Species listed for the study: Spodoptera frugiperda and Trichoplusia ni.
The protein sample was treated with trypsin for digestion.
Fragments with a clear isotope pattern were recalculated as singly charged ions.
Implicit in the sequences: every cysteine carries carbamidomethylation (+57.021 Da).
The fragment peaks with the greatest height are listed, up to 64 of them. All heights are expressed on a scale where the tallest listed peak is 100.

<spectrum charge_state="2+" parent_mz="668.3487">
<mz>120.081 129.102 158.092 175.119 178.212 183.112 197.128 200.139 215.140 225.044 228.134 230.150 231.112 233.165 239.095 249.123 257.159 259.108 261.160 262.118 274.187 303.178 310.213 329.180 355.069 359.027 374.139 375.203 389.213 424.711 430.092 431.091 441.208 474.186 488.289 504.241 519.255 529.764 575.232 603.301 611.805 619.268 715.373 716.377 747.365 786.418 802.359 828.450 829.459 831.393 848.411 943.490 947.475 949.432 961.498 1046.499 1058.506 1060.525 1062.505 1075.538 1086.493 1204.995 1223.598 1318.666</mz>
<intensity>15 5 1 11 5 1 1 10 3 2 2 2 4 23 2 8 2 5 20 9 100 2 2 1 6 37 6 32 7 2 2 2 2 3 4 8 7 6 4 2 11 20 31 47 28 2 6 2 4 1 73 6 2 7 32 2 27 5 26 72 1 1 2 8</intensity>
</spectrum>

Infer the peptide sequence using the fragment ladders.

The precursor ion at m/z 668.3487 carries charge 2+, so its neutral mass is 1334.683 Da.

Series: y; read from: C-terminus; start: water plus a proton (19.018):
y1 175.119: +156.101 = R
y2 274.187: +99.068 = V
y3 389.213: +115.026 = D
y4 504.241: +115.028 = D
y5 619.268: +115.027 = D
y6 747.365: +128.097 = K
y7 848.411: +101.046 = T
y8 961.498: +113.087 = L/I
y9 1075.538: +114.040 = N
Last y -> MH+ (whole peptide): 260.15 = a gap that may be F + L/I (this step gives no order)

b series, N-terminal residue first, counted from a proton (1.007):
b2 261.160: +260.153 = a gap that may be F + L/I (this step gives no order)
b3 375.203: +114.043 = N
b4 488.289: +113.086 = L/I
b 947.475: +459.186 = an unread stretch
b 1062.505: +115.030 = D
Gap from the last b ion to MH+ - H2O: 255.17 = a gap that may be R + V (this step gives no order)

What the steps support is [gap 260.153]NLTKDDDVR; they leave the rest open. Read L as L or I.

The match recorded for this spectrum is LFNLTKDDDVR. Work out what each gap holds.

260.153: LF, 260.152 by calculation
Its calculated mass is 1334.683 Da, and the precursor gives 1334.683.

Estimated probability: 0.99
Fragment matches: Imm-F (120.08); y1-NH3 (158.09); y1 (175.12); internal LT-H2O (197.13); internal NL-CO (200.14); internal LT (215.14); internal NL (228.13); internal TK (230.15); a2 (233.17); y2-NH3 (257.16); b2 (261.16); internal FN (262.12); y2 (274.19); internal NLT (329.18); b3 (375.20); y3 (389.21); y7²⁺ (424.71); internal KDDD (474.19); b4 (488.29); y4 (504.24); y9-NH3²⁺ (529.76); y10-NH3²⁺ (603.30); y10²⁺ (611.81); y5 (619.27); y6 (747.37); y7-NH3 (831.39); y7 (848.41); y8-H2O (943.49); b8 (947.48); y8 (961.50); y9-NH3 (1058.51); b9 (1062.51); y9 (1075.54)